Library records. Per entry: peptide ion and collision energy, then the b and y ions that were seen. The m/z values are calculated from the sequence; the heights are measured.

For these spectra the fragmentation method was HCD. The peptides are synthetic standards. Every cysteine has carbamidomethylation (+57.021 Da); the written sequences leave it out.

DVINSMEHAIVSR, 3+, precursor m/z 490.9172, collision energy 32
175.12 14 y1
215.10 59 b2
262.15 15 y2
328.19 3 b3
341.70 35 y6 2+
361.22 27 y3
406.22 12 y7 2+
471.74 20 y8 2+
474.30 34 y4
515.26 62 y9 2+
545.34 57 y5
555.77 5 b10 2+
572.28 100 y10 2+
628.82 65 y11 2+
682.40 54 y6
811.44 38 y7
942.48 16 y8
1029.51 22 y9
1143.56 6 y10

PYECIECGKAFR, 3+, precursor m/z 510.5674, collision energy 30
175.12 19 y1
261.12 30 b2
289.67 5 y5 2+
322.19 8 y2
369.69 20 y6 2+
390.17 16 b3
393.22 38 y3
434.21 11 y7 2+
490.75 14 y8 2+
521.32 8 y4
550.20 18 b4
570.77 63 y9 2+
578.34 37 y5
635.29 87 y10 2+
663.28 7 b5
716.82 100 y11 2+
738.37 44 y6
792.32 5 b6
867.41 49 y7
980.50 21 y8
1140.53 15 y9

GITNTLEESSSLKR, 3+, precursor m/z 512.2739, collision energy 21
171.11 13 b2
272.16 3 b3
468.24 3 y8 2+
487.25 1 b5
524.79 7 y9 2+
575.31 8 y10 2+
632.33 17 y11 2+
682.85 100 y12 2+

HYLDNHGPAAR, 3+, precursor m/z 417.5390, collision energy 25
175.12 7 y1
207.63 7 y4 2+
236.14 5 y5 2+
246.16 2 y2
301.13 29 b2
304.67 22 y6 2+
317.19 5 y3
361.69 29 y7 2+
390.67 29 b6 2+
414.21 5 b3
414.25 67 y4
419.19 26 b7 2+
471.27 100 y5
475.74 25 y9 2+
503.23 2 b9 2+
529.24 21 b4
538.75 2 b10 2+
557.28 39 y10 2+
608.33 5 y6
643.28 43 b5
722.37 3 y7
780.34 1 b6
837.40 6 y8

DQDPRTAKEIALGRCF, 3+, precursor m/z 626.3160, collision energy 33
166.09 27 y1
244.09 43 b2
326.12 11 y2
326.67 5 y5 2+
359.12 24 b3
456.73 3 b8 2+
521.25 41 b9 2+
539.24 65 y4
547.29 3 y9 2+
577.79 14 b10 2+
613.31 5 b11 2+
652.32 73 y5
723.36 100 y6
759.91 57 y13 2+
784.36 11 b7
817.43 3 y14 2+
836.44 30 y7
912.45 8 b8
965.49 14 y8
1041.50 8 b9

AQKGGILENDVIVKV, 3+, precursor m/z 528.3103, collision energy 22
118.09 33 y1
200.10 29 b2
246.18 96 y2
278.17 8 b6 2+
279.20 8 y5 2+
334.71 50 b7 2+
345.25 50 y3
393.74 17 y7 2+
399.23 67 b8 2+
442.24 8 b5
456.25 17 b9 2+
458.26 12 y8 2+
458.33 100 y4
513.76 50 b10 2+
555.32 100 b6
557.40 54 y5
563.30 21 b11 2+
619.84 25 b12 2+
668.41 62 b7
669.37 29 b13 2+
672.43 29 y6
692.41 25 y13 2+
756.44 4 y14 2+
786.47 42 y7
797.45 33 b8
915.51 25 y8
1026.52 8 b10
1125.59 4 b11

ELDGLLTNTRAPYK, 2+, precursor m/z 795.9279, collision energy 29
147.11 18 y1
243.13 9 b2
310.18 3 y2
407.23 27 y3
415.18 30 b4
478.27 12 y4
528.27 21 b5
532.30 12 y9 2+
588.84 3 y10 2+
617.35 85 y11 2+
634.37 12 y5
641.35 9 b6
674.86 30 y12 2+
731.41 12 y13 2+
735.41 18 y6
742.40 12 b7
849.46 36 y7
950.51 97 y8
1063.59 100 y9
1113.59 3 b10
1176.67 12 y10
1184.63 18 b11
1233.69 18 y11
1348.72 21 y12
1444.74 9 b13

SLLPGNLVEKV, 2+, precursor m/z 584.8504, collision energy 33
118.09 2 y1
201.12 70 b2
246.18 7 y2
314.21 6 b3
375.22 5 y3
428.25 40 y8 2+
474.29 5 y4
484.79 7 y9 2+
582.32 3 b6
587.38 2 y5
701.42 3 y6
758.44 12 y7
855.49 100 y8
968.58 9 y9

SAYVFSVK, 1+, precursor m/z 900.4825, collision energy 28
147.11 12 y1
246.18 13 y2
322.14 100 b3
333.21 59 y3
421.21 83 b4
480.28 95 y4
568.28 27 b5
579.35 34 y5
655.31 29 b6
742.41 17 y6

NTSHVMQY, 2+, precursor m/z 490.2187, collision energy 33
182.08 100 y1
216.10 15 b2
310.14 8 y2
335.65 8 b6 2+
440.19 61 b4
539.26 90 b5
540.25 39 y4
670.30 51 b6
677.31 3 y5
764.34 6 y6
798.36 14 b7

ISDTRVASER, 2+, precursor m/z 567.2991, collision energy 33
175.12 14 y1
201.12 2 b2
359.20 1 y6 2+
391.19 1 y3
409.73 100 y7 2+
462.23 3 y4
467.24 4 y8 2+
510.76 3 y9 2+
561.30 5 y5
573.30 2 b5
959.48 6 b9